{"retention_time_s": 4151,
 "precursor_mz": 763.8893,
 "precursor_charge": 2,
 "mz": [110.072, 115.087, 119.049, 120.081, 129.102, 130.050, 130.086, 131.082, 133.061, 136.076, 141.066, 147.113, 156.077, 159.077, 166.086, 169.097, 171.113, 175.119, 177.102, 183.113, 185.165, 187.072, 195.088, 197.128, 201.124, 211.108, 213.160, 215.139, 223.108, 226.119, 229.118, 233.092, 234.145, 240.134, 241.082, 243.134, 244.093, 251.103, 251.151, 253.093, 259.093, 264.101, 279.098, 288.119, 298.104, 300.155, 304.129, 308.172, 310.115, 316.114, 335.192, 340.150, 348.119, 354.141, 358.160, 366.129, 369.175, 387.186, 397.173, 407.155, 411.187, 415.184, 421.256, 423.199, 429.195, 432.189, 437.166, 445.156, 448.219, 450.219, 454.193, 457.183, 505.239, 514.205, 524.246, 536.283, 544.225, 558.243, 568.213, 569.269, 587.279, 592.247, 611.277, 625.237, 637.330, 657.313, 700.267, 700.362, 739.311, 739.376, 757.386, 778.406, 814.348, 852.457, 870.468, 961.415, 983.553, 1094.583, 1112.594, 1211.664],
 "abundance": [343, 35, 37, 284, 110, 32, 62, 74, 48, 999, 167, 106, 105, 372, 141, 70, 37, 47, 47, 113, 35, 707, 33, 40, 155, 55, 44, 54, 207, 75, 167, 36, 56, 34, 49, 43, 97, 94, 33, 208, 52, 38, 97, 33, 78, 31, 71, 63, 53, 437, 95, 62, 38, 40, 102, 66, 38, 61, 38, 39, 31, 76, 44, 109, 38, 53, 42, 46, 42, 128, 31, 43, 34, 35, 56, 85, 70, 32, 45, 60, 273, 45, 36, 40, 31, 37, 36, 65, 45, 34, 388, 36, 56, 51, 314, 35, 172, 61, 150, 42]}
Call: GEEVEIIGLHDTSK
How sure: 99%
Lower-ranked matches: none
Modifications: none; Molecular formula: C65H107N17O25; Calculated monoisotopic mass: 1525.7624 Da; Error: +1.1 ppm; Source protein: Elongation factor Tu (tuf, P64028); Location: 240-253; Organism: Staphylococcus aureus; Termini: one end was not made by the enzyme; Order not fixed by the main ion series: G1-E2
Interpreted peaks:
| m/z | ion |
|---|---|
| 187.072 | b2 |
| 316.114 | b3 |
| 757.386 | y7 |
| 159.077 | a2 |
| 110.072 | H immonium |
| 870.468 | y8 |
| 587.279 | y5 |
| 253.093 | int HD |
| 983.553 | y9 |
| 229.118 | int EV |
| 201.124 | int EV-CO |
| 1112.594 | y10 |
| 450.219 | y4 |
| 129.102 | y1-H2O |
| 423.199 | int GLHD |
| 147.113 | y1 |
| 358.160 | int EEV |
| 335.192 | y3 |
| 298.104 | b3-H2O |
| 415.184 | b4 |
| 544.225 | b5 |
| 700.362 | y6 |
| 308.172 | int GLH |
| 130.086 | y1-NH3 |
| 340.150 | int EEV-H2O |
| 1094.583 | y10-H2O |
| 387.186 | a4 |
| 569.269 | y5-H2O |
| 234.145 | y2 |
| 211.108 | int EV-H2O |
| 215.139 | int EI-CO |
| 259.093 | int EE |
| 852.457 | y8-H2O |
| 241.082 | int EE-H2O |
| 421.256 | int IGLH |
| 243.134 | int EI |
| 1211.664 | y11 |
| 354.141 | int HDT |
| 397.173 | b4-H2O |
| 171.113 | int IG |
| 657.313 | b6 |
| 739.376 | y7-H2O |
| 288.119 | a3 |
| 251.151 | int LH |

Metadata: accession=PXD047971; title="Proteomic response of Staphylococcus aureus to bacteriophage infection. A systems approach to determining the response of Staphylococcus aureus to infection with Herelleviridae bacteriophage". The sample was prepared from Staphylococcus aureus. The sample: strain: SA191REV (sequence type 239); material: cells; medium: LB. The protease used was trypsin. The peptides were measured on Q Exactive HF.